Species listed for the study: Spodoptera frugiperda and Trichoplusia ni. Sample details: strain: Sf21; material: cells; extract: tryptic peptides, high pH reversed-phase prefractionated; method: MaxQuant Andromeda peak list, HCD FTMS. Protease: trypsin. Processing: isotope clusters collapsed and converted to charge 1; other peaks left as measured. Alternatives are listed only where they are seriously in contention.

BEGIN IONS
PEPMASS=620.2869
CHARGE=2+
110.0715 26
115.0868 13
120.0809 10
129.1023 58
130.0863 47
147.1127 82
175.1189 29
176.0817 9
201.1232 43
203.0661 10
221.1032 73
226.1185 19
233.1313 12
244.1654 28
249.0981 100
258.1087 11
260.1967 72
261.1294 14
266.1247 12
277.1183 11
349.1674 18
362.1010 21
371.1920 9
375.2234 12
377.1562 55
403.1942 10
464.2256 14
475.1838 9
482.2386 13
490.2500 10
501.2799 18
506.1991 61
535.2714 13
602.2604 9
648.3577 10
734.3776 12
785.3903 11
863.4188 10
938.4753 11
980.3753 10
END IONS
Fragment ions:
m/z 147.1127: y1 +K
m/z 260.1967: y2 +I
m/z 375.2234: y3 +D
m/z 490.2500: y4 +D
m/z 734.3776: y6 +LM
m/z 863.4188: y7 +E
m/z 249.0981: b2 +(-17.03)-QH
m/z 377.1562: b3 +Q
m/z 506.1991: b4 +E
m/z 980.3753: b8
m/z 129.1023: y1-H2O
m/z 130.0863: y1-NH3
m/z 602.2604: b5-NH3
m/z 221.1032: a2
m/z 258.1087: QE internal
m/z 266.1247: HQ internal
m/z 362.1010: MDD internal
m/z 371.1920: QEL internal
m/z 475.1838: LMDD internal
m/z 110.0715: H immonium
Candidate: (-17.03)-QHQELMDDIK, 0.99
Molecular formula: C52H82N14O19S | Matched intensity: 69% | Bond coverage: 7 of 9 | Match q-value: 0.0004 | Order not fixed by the main ion series: Q1-H2, L5-M6